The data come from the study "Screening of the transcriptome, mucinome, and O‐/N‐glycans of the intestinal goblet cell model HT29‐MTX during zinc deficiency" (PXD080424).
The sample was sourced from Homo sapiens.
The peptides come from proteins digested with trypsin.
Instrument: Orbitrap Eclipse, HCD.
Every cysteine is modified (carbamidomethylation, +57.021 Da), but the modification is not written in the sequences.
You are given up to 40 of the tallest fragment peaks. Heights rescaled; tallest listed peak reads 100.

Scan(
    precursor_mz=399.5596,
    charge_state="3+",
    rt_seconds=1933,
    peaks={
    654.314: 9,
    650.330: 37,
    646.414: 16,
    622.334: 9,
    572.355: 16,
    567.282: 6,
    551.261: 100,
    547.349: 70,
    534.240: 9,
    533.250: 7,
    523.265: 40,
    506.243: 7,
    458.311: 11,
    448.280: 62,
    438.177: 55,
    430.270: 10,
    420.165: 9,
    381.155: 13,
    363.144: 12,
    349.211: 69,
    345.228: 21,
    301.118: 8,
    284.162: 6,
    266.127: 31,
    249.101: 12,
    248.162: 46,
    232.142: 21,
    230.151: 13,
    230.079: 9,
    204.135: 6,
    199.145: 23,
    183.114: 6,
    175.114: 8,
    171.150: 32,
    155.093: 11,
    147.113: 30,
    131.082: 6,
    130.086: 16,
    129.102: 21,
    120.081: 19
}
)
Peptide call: HQDGLVVVTTK, confident
Molecular formula: C52H89N15O17
Calculated monoisotopic mass: 1195.6561 Da
Bond coverage: 9 of 10
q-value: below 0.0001
Measured neutral mass: 1195.657 Da
Residues whose order the peaks leave open: H1-Q2
Assigned peaks: [(147.113, "y1+"), (248.162, "y2+"), (349.211, "y3+"), (448.280, "y4+"), (547.349, "y5+"), (646.414, "y6+"), (266.127, "b2+"), (381.155, "b3+"), (438.177, "b4+"), (551.261, "b5+"), (650.330, "b6+"), (129.102, "y1-H2O+"), (130.086, "y1-NH3+"), (230.151, "y2-H2O+"), (430.270, "y4-H2O+"), (249.101, "b2-NH3+"), (363.144, "b3-H2O+"), (420.165, "b4-H2O+"), (533.250, "b5-H2O+"), (534.240, "b5-NH3+"), (523.265, "a5+"), (622.334, "a6+"), (171.150, "int. VV-CO"), (199.145, "int. VV"), (301.118, "int. QDG")]